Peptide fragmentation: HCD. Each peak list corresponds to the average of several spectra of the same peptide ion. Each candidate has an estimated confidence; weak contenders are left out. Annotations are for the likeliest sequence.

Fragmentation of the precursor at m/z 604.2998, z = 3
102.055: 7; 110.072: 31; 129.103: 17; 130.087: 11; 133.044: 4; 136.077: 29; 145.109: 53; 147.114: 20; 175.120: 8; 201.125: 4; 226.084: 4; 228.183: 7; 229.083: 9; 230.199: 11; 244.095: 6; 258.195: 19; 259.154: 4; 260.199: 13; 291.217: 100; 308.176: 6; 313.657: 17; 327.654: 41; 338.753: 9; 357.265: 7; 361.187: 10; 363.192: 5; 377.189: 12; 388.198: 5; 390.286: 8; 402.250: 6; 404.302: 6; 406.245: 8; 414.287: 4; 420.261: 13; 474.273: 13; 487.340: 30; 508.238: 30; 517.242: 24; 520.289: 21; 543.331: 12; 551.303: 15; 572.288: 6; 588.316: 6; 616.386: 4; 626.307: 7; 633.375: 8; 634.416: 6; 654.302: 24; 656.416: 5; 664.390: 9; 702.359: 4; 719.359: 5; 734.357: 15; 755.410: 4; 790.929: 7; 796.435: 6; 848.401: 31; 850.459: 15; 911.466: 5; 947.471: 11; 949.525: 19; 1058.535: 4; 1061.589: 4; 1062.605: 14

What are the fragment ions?
291.217	y1+
406.245	y2+
520.289	y3+
633.375	y4+
796.435	y5+
911.466	y6+
1058.535	y7+
259.154	b1+
388.198	b2+
517.242	b3+
654.302	b4+
327.654	b4++
377.189	b5++
508.238	b7++
626.307	a4+
102.055	immonium E
110.072	immonium H
136.077	immonium Y
145.109	tag ion

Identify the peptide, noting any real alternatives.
{"(itraq4)-NEEHVFDYINDK(itraq4)": "99%"}

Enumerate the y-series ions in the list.
y1, y2, y3, y4, y5, y6 and y7.

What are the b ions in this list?
b1, b2, b3, b4, b5 and b7.

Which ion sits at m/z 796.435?
The peak at m/z 796.435 is the ion y5+, which here means the last 5 residues (YINDK), charge 1+.